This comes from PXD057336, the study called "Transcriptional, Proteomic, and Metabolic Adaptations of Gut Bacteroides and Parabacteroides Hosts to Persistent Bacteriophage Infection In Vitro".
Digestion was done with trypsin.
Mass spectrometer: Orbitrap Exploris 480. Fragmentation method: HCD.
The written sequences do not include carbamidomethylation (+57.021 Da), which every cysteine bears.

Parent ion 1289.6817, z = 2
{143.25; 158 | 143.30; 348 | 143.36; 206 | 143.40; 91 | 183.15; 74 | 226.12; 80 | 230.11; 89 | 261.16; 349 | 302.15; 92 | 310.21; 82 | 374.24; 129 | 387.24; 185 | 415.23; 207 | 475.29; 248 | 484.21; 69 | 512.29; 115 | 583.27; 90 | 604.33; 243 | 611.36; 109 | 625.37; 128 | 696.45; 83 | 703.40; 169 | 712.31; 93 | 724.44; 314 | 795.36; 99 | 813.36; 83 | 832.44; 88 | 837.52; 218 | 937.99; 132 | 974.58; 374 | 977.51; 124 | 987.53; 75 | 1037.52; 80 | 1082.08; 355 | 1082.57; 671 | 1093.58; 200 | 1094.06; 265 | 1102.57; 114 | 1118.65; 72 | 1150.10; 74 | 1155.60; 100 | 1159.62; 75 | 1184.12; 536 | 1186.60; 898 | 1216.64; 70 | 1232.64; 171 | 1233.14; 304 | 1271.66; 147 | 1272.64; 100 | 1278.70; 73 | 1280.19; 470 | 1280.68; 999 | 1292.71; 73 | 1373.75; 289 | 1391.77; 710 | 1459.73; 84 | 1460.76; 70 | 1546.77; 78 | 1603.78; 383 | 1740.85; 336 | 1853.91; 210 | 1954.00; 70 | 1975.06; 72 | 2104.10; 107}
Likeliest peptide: LPGFPIVLHGSSSVPQEEVETINK isolated at M+1 - 90%
PTMs: none
Theoretical neutral mass: 2576.3486 Da
Cleavages seen: 19 of 23
Precursor neutral mass: 2577.349 Da (M+1 peak)
Residues whose order the peaks leave open: P15-E17, N23-K24
Interpreted peaks: 261.16 [y2]; 374.24 [y3]; 475.29 [y4]; 604.33 [y5]; 703.40 [y6]; 832.44 [y7]; 1186.60 [y10]; 1459.73 [y13]; 1546.77 [y14]; 1603.78 [y15]; 1740.85 [y16]; 1853.91 [y17]; 1082.08 [y20²⁺]; 1155.60 [y21²⁺]; 1184.12 [y22²⁺]; 1232.64 [y23²⁺]; 415.23 [b4]; 512.29 [b5]; 625.37 [b6]; 724.44 [b7]; 837.52 [b8]; 974.58 [b9]; 1118.65 [b11]; 1292.71 [b13]; 1391.77 [b14]; 937.99 [b18²⁺]; 987.53 [b19²⁺]; 1102.57 [b21²⁺]; 1373.75 [b14-H2O]; 1094.06 [b21-NH3²⁺]; 1150.10 [b22-H2O²⁺]; 183.15 [a2]; 387.24 [a4]; 696.45 [a7]; 1280.19 [prec-H2O²⁺]; 1280.68 [prec-NH3²⁺]; 226.12 [internal-PQ]; 302.15 [internal-PGF]; 310.21 [internal-PIV]; 484.21 [internal-PQEE]; 583.27 [internal-PQEEV]; 611.36 [internal-PGFPIV]; 712.31 [internal-PQEEVE]; 1233.14 [y23²⁺ 13C]